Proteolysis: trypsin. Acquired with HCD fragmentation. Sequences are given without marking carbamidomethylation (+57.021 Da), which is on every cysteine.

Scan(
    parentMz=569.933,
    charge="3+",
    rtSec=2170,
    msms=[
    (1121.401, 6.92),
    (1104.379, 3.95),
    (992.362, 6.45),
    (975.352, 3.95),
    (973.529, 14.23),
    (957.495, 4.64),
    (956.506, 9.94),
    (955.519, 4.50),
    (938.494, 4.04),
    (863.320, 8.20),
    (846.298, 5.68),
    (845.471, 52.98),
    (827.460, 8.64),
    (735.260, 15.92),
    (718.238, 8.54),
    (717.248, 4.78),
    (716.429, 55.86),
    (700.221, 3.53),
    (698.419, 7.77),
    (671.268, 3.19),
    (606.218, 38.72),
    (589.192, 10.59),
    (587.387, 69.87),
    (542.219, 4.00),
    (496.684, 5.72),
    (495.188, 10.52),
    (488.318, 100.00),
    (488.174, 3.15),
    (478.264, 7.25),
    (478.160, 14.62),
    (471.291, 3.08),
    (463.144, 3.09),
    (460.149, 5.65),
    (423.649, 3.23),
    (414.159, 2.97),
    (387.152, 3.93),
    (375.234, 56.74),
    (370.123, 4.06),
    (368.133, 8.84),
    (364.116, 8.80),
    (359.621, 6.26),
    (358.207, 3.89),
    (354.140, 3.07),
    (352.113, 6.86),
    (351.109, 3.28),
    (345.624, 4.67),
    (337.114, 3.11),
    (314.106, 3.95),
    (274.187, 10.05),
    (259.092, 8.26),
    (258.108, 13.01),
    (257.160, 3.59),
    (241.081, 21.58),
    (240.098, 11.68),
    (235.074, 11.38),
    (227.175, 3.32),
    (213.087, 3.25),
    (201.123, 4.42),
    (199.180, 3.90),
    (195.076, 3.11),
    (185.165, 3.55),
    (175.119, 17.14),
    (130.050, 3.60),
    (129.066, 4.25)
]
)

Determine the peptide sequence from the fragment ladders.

Precursor m/z 569.933 at 3+ works out to 1706.777 Da neutral mass.

y series (read from the C-terminus; start 19.018, water plus a proton):
y1 175.119: +156.101 = R
y2 274.187: +99.068 = V
y3 375.234: +101.047 = T
y4 488.318: +113.084 = L/I
y5 587.387: +99.069 = V
y6 716.429: +129.042 = E
y7 845.471: +129.042 = E
y8 973.529: +128.058 = Q
From: last y ion; to: whole peptide (MH+); difference: 734.26 = a gap that this step does not resolve

b ladder, starting at 1.007 for a proton, read from the N-terminus:
b2 235.074: +234.067 = tentatively M(+15.99) + S, order unknown
b3 364.116: +129.042 = E
b4 478.160: +114.044 = N
b5 606.218: +128.058 = Q
b6 735.260: +129.042 = E
b7 863.320: +128.060 = Q
b8 992.362: +129.042 = E
b9 1121.401: +129.039 = E

That gives <gap 234.067>ENQEQEEVLTVR; these steps do not settle the rest. L stands for leucine or isoleucine, which have the same mass.

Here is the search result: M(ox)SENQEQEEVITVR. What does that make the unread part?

M(ox)S weighs 234.067, for the gap of 234.067.
Total: 1706.778 Da calculated, 1706.777 Da from the precursor.

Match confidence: 99%
Annotated peaks:
175.119  y1
201.123  internal TV
235.074  b2
240.098  internal QE-18
241.081  internal EE-18
257.160  y2-17
258.108  internal QE
259.092  internal EE
274.187  y2
358.207  y3-17
364.116  b3
375.234  y3
387.152  internal EQE
414.159  b4-64
460.149  b4-18
471.291  y4-17
478.160  b4
478.264  y8-18^2+
488.318  y4
542.219  b5-64
587.387  y5
589.192  b5-17
606.218  b5
698.419  y6-18
716.429  y6
717.248  b6-18
718.238  b6-17
735.260  b6
827.460  y7-18
845.471  y7
846.298  b7-17
863.320  b7
955.519  y8-18
956.506  y8-17
973.529  y8
992.362  b8
1104.379  b9-17
1121.401  b9